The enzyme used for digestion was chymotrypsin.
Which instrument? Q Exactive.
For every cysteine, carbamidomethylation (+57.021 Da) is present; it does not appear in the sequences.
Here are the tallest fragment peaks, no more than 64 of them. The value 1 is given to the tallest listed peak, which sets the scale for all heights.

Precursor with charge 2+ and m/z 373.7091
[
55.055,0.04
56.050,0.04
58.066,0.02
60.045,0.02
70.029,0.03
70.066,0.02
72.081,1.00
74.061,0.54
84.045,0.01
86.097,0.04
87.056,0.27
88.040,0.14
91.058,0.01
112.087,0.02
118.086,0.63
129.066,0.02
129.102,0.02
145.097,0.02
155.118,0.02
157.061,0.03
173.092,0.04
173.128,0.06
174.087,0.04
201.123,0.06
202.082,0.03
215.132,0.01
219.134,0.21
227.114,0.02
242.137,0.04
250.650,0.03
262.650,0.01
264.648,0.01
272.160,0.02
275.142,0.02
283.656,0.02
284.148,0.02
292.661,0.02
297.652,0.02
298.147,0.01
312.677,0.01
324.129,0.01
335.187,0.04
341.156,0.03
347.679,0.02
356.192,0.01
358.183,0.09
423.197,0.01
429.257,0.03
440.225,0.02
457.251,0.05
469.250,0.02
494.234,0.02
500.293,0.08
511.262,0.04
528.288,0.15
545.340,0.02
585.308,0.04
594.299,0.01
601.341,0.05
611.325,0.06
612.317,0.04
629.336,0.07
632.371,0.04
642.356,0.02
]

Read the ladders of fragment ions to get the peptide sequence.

The precursor, m/z 373.7091 with charge state 2+, has neutral mass 745.404 Da.

The y series is read from the C-terminus and starts from water plus a proton (19.018):
y1 118.086: +99.068 = V
y2 219.134: +101.048 = T
y? 545.340: +326.206 = a gap of unknown composition
y? 632.371: +87.031 = S
MH+ minus the last y ion: 114.04 = N

The b series goes from the N-terminus, and its starting value is a proton (1.007):
b2 202.082: +201.075 = a mass that would fit N + S
b3 358.183: +156.101 = R
b4 457.251: +99.068 = V
b5 528.288: +71.037 = A
b6 629.336: +101.048 = T
Interval from the last b ion to the full peptide (MH+ less H2O): 99.06 = V

The match is NSRVATV (calculated mass 745.408 Da).

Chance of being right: 0.90
Peak labels:
imm(V) 72.081
y1 118.086
imm(T) 74.061
a1 87.056
y2 219.134
b5 528.288
b3 358.183
a5 500.293
b6 629.336
y2-18 201.123
b6-18 611.325
a6 601.341
b4 457.251
a2 174.087
b5-17 511.262
y6 632.371
int(AT) 173.092
a4 429.257
b3-17 341.156
b2 202.082
y5 545.340
imm(R-17) 112.087
b4-17 440.225
int(AT-28) 145.097
y3-18 272.160
imm(S) 60.045
b5^2 264.648